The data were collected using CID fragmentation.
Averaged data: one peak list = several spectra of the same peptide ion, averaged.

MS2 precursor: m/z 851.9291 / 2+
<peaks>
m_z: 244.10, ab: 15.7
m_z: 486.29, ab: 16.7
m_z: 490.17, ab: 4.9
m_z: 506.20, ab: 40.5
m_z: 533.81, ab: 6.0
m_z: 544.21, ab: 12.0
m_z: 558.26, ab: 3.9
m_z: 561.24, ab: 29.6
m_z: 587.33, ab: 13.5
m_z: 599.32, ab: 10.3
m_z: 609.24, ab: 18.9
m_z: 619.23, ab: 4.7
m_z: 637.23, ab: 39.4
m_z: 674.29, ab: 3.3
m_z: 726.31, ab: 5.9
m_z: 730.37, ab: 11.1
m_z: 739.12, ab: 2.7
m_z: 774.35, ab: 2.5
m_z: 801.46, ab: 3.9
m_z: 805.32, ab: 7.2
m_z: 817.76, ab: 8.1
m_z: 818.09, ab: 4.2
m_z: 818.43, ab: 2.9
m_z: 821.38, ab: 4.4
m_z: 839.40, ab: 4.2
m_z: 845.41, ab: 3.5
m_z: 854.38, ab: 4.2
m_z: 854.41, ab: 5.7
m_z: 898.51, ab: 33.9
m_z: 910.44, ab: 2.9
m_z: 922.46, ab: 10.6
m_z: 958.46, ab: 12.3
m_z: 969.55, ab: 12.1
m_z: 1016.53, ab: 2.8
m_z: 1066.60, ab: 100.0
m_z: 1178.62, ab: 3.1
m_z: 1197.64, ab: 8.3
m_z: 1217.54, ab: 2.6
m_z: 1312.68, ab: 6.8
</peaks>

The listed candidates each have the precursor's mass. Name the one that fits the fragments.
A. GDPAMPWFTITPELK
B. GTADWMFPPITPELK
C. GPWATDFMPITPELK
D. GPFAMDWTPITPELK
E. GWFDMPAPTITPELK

Answer: E
Matched b and y ion counts: 4 for A, 3 for B, 3 for C, 6 for D and 16 for E.

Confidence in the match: secure
Peak labels: b2 at 244.10, y4 at 486.29, b4 at 506.20, y10 2+ at 533.81, y5 at 587.33, y11 2+ at 599.32, a5 at 609.24, b5-H2O at 619.23, b5 at 637.23, y13 2+ at 730.37, y7 at 801.46, b7 at 805.32, y8 at 898.51, y9 at 969.55, y10 at 1066.60, y11 at 1197.64, b11 at 1217.54, y12 at 1312.68